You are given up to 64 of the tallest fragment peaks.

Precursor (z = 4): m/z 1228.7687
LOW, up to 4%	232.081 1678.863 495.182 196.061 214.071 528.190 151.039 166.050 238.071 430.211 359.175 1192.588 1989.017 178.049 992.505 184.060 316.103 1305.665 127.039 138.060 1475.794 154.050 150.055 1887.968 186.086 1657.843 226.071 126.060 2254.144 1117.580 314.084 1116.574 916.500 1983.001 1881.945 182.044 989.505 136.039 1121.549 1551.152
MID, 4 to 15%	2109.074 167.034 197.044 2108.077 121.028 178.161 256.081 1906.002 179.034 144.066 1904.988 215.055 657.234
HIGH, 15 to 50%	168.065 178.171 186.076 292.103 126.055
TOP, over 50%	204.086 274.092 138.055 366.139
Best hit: LMNAPLYLAEWQN[+3007.0580]ITK (0.90)
Mods: an N-glycan of composition HexNAc5Hex6Fuc1NeuAc3 on N13 | Theoretical neutral mass: 4911.0446 Da | Precursor error: +0.2 ppm | Share of listed intensity explained: 74% | Cleavages seen: 5 of 15 | Protein: Amino acid transporter heavy chain SLC3A2 (Slc3a2, P10852) | Position in protein: 247-262 | Organism: Mus musculus | Observed mass: 4911.046 Da
Peak identities:
mz,ion
989.505,y8
1475.794,y12
359.175,b3
430.211,b4
916.500,b8
1116.574,b10
1657.843,b14
138.055,HexNAc fragment oxonium
144.066,HexNAc fragment oxonium
168.065,HexNAc-2H2O oxonium
186.076,HexNAc-H2O oxonium
204.086,HexNAc oxonium
274.092,NeuAc-H2O oxonium
292.103,NeuAc oxonium
366.139,HexHexNAc oxonium
528.190,Hex2HexNAc oxonium
657.234,HexHexNAcNeuAc oxonium
1904.988,Y0
2108.077,Y1
2254.144,Y1+Fuc
186.086,int NA
1117.580,b10 isotope
1906.002,Y0 isotope
2109.074,Y1 isotope

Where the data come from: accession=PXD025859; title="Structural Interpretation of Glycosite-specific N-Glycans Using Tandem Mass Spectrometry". Proteolysis: trypsin. Tandem mass spectra were obtained on Orbitrap Fusion Lumos by means of HCD fragmentation.